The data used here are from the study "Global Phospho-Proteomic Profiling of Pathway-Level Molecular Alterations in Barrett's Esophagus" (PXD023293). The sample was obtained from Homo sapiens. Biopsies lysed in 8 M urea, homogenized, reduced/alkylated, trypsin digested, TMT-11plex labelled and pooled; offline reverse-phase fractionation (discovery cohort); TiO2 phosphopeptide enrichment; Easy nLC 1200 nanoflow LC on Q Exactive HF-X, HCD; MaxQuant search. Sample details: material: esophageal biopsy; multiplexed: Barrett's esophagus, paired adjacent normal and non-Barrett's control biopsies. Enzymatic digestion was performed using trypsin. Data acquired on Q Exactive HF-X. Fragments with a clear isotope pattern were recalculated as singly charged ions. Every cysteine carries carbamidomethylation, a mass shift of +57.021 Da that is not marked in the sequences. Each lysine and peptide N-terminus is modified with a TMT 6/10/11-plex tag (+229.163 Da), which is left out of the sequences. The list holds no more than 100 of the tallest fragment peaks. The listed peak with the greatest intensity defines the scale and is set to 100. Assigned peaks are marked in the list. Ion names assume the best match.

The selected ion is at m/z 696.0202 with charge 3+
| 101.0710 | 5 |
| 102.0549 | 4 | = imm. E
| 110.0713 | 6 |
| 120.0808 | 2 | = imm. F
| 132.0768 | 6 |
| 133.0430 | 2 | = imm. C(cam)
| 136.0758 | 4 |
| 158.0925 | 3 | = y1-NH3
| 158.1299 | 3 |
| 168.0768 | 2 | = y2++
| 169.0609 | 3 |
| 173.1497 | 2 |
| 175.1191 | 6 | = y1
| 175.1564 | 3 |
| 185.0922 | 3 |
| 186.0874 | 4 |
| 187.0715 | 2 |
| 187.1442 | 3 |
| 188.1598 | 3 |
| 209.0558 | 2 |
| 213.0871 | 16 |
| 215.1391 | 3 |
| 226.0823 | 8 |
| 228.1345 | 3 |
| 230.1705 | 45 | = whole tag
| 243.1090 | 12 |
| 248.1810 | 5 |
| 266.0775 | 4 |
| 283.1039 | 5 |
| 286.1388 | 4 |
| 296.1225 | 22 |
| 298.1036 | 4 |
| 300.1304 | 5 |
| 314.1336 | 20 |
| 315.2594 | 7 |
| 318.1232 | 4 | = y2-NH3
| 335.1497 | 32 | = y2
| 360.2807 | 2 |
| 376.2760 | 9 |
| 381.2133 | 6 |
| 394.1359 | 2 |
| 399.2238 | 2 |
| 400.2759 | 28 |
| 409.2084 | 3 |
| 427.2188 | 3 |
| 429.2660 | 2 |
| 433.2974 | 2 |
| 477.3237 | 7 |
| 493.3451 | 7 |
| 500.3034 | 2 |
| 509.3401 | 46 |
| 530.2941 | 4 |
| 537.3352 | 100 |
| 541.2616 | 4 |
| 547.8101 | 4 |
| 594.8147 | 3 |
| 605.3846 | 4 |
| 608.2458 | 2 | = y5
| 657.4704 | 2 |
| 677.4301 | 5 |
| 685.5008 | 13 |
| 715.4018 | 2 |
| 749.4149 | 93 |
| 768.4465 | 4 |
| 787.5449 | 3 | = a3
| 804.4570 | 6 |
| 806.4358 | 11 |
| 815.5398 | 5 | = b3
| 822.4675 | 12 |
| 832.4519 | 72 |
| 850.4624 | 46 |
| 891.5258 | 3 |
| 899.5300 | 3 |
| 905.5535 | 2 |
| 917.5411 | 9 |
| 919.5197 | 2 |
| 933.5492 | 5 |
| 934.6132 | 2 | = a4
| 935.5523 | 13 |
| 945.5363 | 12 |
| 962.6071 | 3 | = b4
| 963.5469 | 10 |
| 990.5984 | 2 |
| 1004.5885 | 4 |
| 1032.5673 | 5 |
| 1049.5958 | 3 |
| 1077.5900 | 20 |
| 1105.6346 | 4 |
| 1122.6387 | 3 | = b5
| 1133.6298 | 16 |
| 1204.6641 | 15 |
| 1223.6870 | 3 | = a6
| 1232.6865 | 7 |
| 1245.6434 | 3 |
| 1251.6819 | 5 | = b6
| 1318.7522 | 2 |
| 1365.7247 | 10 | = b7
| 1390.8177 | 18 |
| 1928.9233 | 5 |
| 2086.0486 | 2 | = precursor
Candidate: VKEFCENLSADCR - 90%
Molecular formula: C82[13C]8H146N22[15N]2O28S2 | Theoretical neutral mass: 2085.0389 Da | Precursor error: -0.1 ppm | Intensity explained: 14% | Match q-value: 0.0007 | Protein match: Serine/threonine-protein phosphatase 2A 65 kDa regulatory subunit A alpha isoform (PPP2R1A, P30153) | Taxon: Homo sapiens | Residues the ladder does not order: V1-E3, S9-D11